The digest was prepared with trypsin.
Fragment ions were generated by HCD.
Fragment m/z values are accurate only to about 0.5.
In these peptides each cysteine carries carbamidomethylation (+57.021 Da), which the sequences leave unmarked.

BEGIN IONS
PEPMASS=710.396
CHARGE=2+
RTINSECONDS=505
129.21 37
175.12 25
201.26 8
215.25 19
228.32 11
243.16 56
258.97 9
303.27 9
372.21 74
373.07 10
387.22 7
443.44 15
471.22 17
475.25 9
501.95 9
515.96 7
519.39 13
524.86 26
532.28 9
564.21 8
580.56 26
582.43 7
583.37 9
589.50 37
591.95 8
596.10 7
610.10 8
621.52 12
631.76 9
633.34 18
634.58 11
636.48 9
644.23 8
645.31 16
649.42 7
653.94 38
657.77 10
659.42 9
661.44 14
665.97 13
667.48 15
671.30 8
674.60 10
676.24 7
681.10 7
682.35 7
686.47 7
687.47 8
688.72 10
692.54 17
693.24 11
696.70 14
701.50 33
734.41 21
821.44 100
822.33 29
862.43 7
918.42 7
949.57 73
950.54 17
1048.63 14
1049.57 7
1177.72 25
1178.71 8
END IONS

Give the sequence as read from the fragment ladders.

The 2+ precursor ion, m/z 710.396, has neutral mass 1418.777 Da.

y series (read from the C-terminus; start 19.018, water plus a proton):
y1 175.12: +156.10 = R
y2 303.27: +128.15 = K/Q
y4 532.28: +229.01 = a gap that could be D + N, or K/Q + T
y5 633.34: +101.06 = T
y6 734.41: +101.07 = T
y7 821.44: +87.03 = S
y8 949.57: +128.13 = K/Q
y9 1048.63: +99.06 = V
y10 1177.72: +129.09 = E
Taking the last y ion from MH+ leaves 242.06 = a gap that could be E + L/I, or K/Q + N

From a start of one proton (1.007), the b ions read from the N-terminal end:
b2 243.16: +242.15 = a gap that could be E + L/I, or K/Q + N
b3 372.21: +129.05 = E
b4 471.22: +99.01 = V
b6 686.47: +215.25 = a gap that could be K/Q + S, or N + T

Partial sequence: <gap 242.15>EV(K/Q)STT<gap 229.01>(K/Q)R.

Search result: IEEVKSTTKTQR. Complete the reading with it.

242.15 Da is IE, whose residues add up to 242.127.
229.01 Da is KT, whose residues add up to 229.143.
Peptide mass: 1418.773 Da (calculated).

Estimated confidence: high
Fragment annotation:
mz,ion
175.12,y1
303.27,y2
532.28,y4
633.34,y5
734.41,y6
821.44,y7
949.57,y8
475.25,y8++
1048.63,y9
524.86,y9++
1177.72,y10
589.50,y10++
653.94,y11++
243.16,b2
372.21,b3
471.22,b4
686.47,b6
387.22,y3-NH3
515.96,y9-H2O++
582.43,b5-NH3
215.25,a2
701.50,p-H2O++
373.07,b3 13C
822.33,y7 13C
950.54,y8 13C
1049.57,y9 13C
1178.71,y10 13C